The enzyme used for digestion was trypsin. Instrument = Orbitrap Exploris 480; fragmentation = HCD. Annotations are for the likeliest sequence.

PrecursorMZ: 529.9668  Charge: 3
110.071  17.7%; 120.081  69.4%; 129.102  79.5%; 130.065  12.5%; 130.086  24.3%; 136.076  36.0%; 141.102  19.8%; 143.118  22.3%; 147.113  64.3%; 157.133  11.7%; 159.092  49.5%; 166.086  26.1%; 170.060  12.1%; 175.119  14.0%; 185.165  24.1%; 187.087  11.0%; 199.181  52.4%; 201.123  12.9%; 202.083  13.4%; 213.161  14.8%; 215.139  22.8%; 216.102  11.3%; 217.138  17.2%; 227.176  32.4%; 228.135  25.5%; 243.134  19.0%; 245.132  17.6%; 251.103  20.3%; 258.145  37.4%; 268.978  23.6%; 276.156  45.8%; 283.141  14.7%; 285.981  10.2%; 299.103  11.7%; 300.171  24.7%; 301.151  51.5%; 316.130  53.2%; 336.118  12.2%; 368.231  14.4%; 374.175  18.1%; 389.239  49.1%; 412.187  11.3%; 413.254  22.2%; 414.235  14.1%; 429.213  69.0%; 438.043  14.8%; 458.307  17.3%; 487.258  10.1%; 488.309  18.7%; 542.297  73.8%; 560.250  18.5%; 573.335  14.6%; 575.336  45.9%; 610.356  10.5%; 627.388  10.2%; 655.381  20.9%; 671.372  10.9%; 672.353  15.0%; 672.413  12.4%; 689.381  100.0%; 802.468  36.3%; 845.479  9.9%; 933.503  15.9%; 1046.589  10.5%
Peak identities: 147.113 y1+ +K | 276.156 y2+ +E | 389.239 y3+ +I | 488.309 y4+ +V | 575.336 y5+ +S | 689.381 y6+ +N | 802.468 y7+ +I | 933.503 y8+ +M | 1046.589 y9+ +L | 227.176 b2+ +IL | 413.254 b3+ +W | 542.297 b4+ +E | 655.381 b5+ +L | 129.102 y1-H2O+ | 130.086 y1-NH3+ | 258.145 y2-H2O+ | 671.372 y6-H2O+ | 672.353 y6-NH3+ | 199.181 a2+ | 627.388 a5+ | 185.165 internal VI-CO | 202.083 internal NS | 213.161 internal VI | 215.139 internal EL-CO | 217.138 internal LM-CO | 228.135 internal IN | 243.134 internal EL | 245.132 internal LM | 283.141 internal NSV-H2O | 300.171 internal LW | 301.151 internal NSV | 316.130 internal WE | 374.175 internal ELM | 414.235 internal INSV | 429.213 internal LWE | 487.258 internal ELMI | 560.250 internal WELM | 159.092 W immonium
Top hit: ILWELMINSVIEK [0.99]
Elemental formula: C74H122N16O20S; Monoisotopic mass: 1586.8742 Da; Precursor error: +2.7 ppm; Explained intensity: 73%; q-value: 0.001; Precursor neutral mass: 1586.879 Da; Stretches of unproven order: none